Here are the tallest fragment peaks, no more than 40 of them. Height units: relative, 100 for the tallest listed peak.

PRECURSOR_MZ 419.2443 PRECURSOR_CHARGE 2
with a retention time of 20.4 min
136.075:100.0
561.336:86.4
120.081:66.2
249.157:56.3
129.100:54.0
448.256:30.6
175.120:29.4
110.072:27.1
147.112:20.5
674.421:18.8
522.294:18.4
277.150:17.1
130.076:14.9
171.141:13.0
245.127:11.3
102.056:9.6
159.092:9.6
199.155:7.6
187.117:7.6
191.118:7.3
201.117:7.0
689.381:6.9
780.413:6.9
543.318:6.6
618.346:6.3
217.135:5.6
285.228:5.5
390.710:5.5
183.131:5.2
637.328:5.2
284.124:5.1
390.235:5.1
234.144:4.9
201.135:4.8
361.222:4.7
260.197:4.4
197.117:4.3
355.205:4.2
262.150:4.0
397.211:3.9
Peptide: YLLSVSR
Match confidence: strong
Modifications: none
Chemical formula: C38H64N10O11
Monoisotopic mass: 836.4756 Da
Backbone bonds with an ion: 6 of 6
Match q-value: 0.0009
Observed mass: 836.474 Da
Assignments:
175.120,y1
262.150,y2
361.222,y3
448.256,y4
561.336,y5
674.421,y6
277.150,b2
390.235,b3
245.127,y2-NH3
543.318,y5-H2O
249.157,a2
136.075,Imm-Y

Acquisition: Digestion of the proteins employed trypsin.